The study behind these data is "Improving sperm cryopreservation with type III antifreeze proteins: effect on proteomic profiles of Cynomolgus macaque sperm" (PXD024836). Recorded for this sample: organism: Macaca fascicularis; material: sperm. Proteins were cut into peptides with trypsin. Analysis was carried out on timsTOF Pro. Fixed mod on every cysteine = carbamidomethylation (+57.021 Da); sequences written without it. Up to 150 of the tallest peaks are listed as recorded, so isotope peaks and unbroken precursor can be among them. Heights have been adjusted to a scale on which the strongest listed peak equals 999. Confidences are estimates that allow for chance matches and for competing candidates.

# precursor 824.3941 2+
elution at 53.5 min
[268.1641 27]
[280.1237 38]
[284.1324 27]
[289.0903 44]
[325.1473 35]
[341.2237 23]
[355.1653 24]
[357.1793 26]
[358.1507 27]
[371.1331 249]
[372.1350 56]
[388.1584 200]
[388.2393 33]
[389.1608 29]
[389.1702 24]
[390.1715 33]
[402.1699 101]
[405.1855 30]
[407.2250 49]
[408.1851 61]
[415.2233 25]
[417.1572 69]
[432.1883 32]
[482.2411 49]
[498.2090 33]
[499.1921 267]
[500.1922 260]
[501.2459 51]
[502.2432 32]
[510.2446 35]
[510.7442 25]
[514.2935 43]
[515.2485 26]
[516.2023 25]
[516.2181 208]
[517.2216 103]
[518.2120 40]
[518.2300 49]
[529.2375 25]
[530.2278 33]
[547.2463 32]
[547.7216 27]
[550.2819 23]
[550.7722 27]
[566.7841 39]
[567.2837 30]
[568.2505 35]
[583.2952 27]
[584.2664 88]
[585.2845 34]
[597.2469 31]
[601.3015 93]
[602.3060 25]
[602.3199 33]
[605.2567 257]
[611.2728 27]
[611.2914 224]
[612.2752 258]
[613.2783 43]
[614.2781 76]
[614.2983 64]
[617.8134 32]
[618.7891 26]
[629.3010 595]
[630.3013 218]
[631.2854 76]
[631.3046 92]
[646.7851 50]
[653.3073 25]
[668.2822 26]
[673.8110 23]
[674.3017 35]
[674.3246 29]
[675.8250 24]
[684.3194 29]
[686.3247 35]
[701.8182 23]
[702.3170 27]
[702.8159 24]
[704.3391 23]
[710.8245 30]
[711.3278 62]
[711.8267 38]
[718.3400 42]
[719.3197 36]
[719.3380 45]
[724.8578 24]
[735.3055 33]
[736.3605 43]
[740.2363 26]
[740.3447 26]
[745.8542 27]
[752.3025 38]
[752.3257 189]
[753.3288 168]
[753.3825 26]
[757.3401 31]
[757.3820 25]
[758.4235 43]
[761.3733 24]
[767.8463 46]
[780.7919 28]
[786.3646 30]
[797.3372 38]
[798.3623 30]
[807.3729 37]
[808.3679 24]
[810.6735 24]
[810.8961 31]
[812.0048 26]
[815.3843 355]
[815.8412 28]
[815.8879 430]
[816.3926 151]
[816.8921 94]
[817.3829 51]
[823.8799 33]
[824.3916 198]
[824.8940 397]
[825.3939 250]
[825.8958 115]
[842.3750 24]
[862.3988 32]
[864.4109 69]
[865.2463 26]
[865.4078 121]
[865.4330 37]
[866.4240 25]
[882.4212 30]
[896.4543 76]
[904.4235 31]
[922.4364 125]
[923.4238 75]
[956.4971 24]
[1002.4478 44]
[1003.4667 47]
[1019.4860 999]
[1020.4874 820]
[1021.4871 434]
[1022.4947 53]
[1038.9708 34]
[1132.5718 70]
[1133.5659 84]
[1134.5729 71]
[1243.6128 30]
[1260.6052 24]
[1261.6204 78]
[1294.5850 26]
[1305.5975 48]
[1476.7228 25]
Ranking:
1) QVCQLPGLFSYAQH	0.99
Chemical formula: C74H110N20O21S | Calculated monoisotopic mass: 1646.7875 Da | Specificity: one end was not made by the enzyme | Order taken from the database: Q1-V2, S10-Y11, Q13-H14
Peaks accounted for:
* 268.1641 = internal LPG
* 284.1324 = y2+
* 289.0903 = internal CQ
* 355.1653 = y3+
* 371.1331 = b3-NH3+
* 372.1350 = b3-NH3+ 13C
* 388.1584 = b3+
* 389.1608 = b3+ 13C
* 498.2090 = b4-H2O+
* 499.1921 = b4-NH3+
* 501.2459 = y9-H2O++
* 510.2446 = y9++
* 510.7442 = y9++ 13C
* 516.2181 = b4+
* 517.2216 = b4+ 13C
* 518.2300 = b4+ 13C2
* 566.7841 = y10++
* 567.2837 = y10++ 13C
* 601.3015 = a5+
* 602.3060 = a5+ 13C
* 605.2567 = y5+
* 611.2914 = b5-H2O+
* 612.2752 = b5-NH3+
* 613.2783 = b5-NH3+ 13C
* 629.3010 = b5+
* 630.3013 = b5+ 13C
* 631.3046 = b5+ 13C2
* 701.8182 = y12-H2O++
* 702.3170 = y12-NH3++
* 702.8159 = y12-NH3++ 13C
* 710.8245 = y12++
* 735.3055 = y6-NH3+
* 752.3257 = y6+
* 753.3288 = y6+ 13C
* 815.3843 = parent-H2O++
* 815.8879 = parent-NH3++
* 816.3926 = parent-NH3++ 13C
* 816.8921 = parent-NH3++ 13C2
* 824.3916 = parent++
* 865.4078 = y7+
* 896.4543 = b8+
* 904.4235 = y8-H2O+
* 922.4364 = y8+
* 1002.4478 = y9-NH3+
* 1019.4860 = y9+
* 1020.4874 = y9+ 13C
* 1021.4871 = y9+ 13C2
* 1022.4947 = y9+ 13C3
* 1132.5718 = y10+
* 1133.5659 = y10+ 13C
* 1134.5729 = y10+ 13C2
* 1243.6128 = y11-NH3+
* 1260.6052 = y11+